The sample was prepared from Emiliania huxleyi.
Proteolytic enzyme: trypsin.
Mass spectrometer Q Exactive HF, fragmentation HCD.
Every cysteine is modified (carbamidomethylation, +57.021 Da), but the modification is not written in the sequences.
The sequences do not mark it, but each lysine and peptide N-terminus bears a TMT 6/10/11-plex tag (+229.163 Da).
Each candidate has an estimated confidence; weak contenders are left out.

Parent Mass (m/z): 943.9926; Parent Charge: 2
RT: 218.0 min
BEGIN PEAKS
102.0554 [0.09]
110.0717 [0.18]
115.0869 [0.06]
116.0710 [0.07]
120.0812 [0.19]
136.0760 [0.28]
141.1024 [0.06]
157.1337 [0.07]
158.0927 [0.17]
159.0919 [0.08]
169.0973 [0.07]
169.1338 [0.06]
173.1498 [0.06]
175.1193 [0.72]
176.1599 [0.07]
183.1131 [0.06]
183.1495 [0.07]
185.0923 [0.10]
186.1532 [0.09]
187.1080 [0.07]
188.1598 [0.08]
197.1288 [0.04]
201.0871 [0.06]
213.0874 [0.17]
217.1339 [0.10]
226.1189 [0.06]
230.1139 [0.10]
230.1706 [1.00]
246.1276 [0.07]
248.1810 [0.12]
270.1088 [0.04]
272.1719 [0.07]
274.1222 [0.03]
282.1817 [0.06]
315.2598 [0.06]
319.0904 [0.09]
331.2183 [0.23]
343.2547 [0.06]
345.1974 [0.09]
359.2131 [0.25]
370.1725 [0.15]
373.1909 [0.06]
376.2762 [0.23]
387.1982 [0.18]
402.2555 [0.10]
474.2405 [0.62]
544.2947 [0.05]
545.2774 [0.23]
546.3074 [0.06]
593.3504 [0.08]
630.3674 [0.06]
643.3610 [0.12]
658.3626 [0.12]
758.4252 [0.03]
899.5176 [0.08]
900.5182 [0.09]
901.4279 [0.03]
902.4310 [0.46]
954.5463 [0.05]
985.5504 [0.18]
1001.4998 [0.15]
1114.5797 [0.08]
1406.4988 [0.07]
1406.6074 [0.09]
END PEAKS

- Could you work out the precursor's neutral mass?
  First m/z − 1.00728, then × 2: 1885.971 Da.

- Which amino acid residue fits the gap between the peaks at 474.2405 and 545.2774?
  Delta = 71.0369; match: alanine (A) (residue mass 71.0371).

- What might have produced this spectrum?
  EDALEDVICIIPDR [confident, 99%]

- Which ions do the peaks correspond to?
  102.06 (E immonium) | 158.09 (y1-NH3) | 175.12 (y1) | 185.09 (PD-CO internal) | 213.09 (PD internal) | 230.17 (tag ion) | 246.13 (IC-CO internal) | 274.12 (IC internal) | 331.22 (a1) | 359.21 (b1) | 370.17 (y3-NH3) | 373.19 (VIC internal) | 387.20 (y3) | 474.24 (b2) | 545.28 (b3) | 630.37 (a4) | 658.36 (b4) | 902.43 (b6) | 985.55 (y8) | 1001.50 (b7) | 1114.58 (b8)

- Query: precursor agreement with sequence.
  The m/z should be 943.9902 in theory, so the error is +2.6 ppm.

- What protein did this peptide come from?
  Isocitrate dehydrogenase, NADP-dependent (IDH1, R1CPY1), residues 390 to 403; it is shared, with other genes numbering 1.

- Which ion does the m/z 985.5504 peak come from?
  The peak at m/z 985.5504 belongs to y8, i.e. the last 8 residues (VICIIPDR), charge 1+.